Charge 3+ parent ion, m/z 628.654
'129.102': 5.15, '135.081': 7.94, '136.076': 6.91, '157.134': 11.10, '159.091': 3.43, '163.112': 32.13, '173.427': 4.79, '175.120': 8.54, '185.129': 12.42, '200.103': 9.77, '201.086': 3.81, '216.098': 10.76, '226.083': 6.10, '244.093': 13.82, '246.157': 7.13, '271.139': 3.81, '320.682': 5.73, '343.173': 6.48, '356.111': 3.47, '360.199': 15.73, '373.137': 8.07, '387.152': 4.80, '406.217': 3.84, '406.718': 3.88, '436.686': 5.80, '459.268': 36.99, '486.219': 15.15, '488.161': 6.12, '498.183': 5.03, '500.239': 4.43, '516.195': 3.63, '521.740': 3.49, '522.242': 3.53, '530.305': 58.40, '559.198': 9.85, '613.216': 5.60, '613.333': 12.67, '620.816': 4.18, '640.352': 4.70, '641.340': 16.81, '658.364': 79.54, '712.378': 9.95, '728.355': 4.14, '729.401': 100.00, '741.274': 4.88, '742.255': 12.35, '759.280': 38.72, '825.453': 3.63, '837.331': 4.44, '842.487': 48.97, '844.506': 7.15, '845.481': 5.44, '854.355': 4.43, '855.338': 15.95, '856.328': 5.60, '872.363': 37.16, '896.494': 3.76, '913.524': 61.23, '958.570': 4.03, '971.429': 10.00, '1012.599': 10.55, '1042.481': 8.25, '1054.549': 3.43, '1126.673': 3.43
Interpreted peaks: 157.13 (internal AL-28) | 175.12 (y1) | 185.13 (internal AL) | 200.10 (internal AQ) | 201.09 (internal AE) | 216.10 (a2) | 226.08 (b2-18) | 244.09 (b2) | 246.16 (y2) | 271.14 (internal AQA) | 343.17 (y3-17) | 356.11 (b3-17) | 360.20 (y3) | 373.14 (b3) | 387.15 (internal EDAA) | 459.27 (y4) | 488.16 (b4) | 530.31 (y5) | 559.20 (b5) | 613.22 (b6-17) | 641.34 (y6-17) | 658.36 (y6) | 712.38 (y7-17) | 729.40 (y7) | 741.27 (b7-18) | 742.26 (b7-17) | 759.28 (b7) | 825.45 (y8-17) | 842.49 (y8) | 854.36 (b8-18) | 855.34 (b8-17) | 872.36 (b8) | 896.49 (y9-17) | 913.52 (y9) | 971.43 (b9) | 1012.60 (y10) | 1042.48 (b10)
Match: NEEDAAELVALAQAVNAR
Confidence: 0.99
Mods: none; Elemental formula: C78H130N24O30; Monoisotopic mass: 1882.9385 Da; Bonds covered: 15 of 17; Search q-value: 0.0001; From protein: Ubiquitin-like modifier-activating enzyme 1 (UBA1, P22314); Organism: Homo sapiens; Order not shown by the fragments: N1-E2, A6-E7

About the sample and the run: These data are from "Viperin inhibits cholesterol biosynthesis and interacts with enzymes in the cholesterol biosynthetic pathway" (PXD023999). The sample was obtained from Homo sapiens. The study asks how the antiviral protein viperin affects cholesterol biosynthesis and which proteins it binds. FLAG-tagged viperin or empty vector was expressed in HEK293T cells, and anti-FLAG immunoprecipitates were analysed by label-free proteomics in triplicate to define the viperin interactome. Experimental condition: strain: HEK293T; material: cells; genotype: 3x-FLAG-viperin overexpression; treatment: anti-FLAG pull-down; extract: anti-FLAG immunoprecipitation. Protease used: trypsin. Instrument: Orbitrap Fusion (fragmentation by HCD).